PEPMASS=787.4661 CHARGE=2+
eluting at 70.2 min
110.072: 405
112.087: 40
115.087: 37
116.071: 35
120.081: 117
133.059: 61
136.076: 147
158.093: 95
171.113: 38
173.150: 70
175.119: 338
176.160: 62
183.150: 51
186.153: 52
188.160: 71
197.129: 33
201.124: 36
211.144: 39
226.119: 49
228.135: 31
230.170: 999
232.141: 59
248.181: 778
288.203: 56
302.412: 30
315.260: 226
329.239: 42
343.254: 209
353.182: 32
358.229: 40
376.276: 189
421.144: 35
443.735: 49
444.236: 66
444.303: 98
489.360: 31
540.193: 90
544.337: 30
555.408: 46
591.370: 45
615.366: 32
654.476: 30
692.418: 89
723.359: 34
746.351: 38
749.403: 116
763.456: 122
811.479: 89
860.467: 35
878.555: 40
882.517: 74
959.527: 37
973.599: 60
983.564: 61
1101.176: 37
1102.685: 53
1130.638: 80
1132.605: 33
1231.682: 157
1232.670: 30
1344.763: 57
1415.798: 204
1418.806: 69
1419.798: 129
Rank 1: [+229.1629]-LTFTAPLINQAR
Estimated confidence: 0.99
Modified residues: a TMT 6/10/11-plex tag on the N-terminus
Calculated mass: 1572.9191 Da
Precursor error: -0.9 ppm
Matched intensity: 44%
Bond coverage: 7 of 11
Observed mass: 1572.918 Da
Order not shown by the fragments: P6-L7, I8-A11
Explained peaks: 230.170 is cleaved tag, 175.119 is y1, 315.260 is a1, 343.254 is b1, 1231.682 is y11, 763.456 is b5, 120.081 is imm(F), 444.303 is b2, 158.093 is y1-NH3, 811.479 is y7, 692.418 is b4, 1130.638 is y10, 882.517 is y8, 983.564 is y9, 973.599 is b7, 591.370 is b3, 112.087 is imm(R-NH3)

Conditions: In terms of species, the sample is from Synechococcus elongatus PCC 7942 = FACHB-805. Sample conditions: strain: PCC 7942; method: TMT labelling, nanoLC-MS/MS Q Exactive HF-X, HCD DDA; mixed conditions: uninduced, 2 h induced, 4 h induced degron system (3 replicates each). The enzyme used for digestion was trypsin.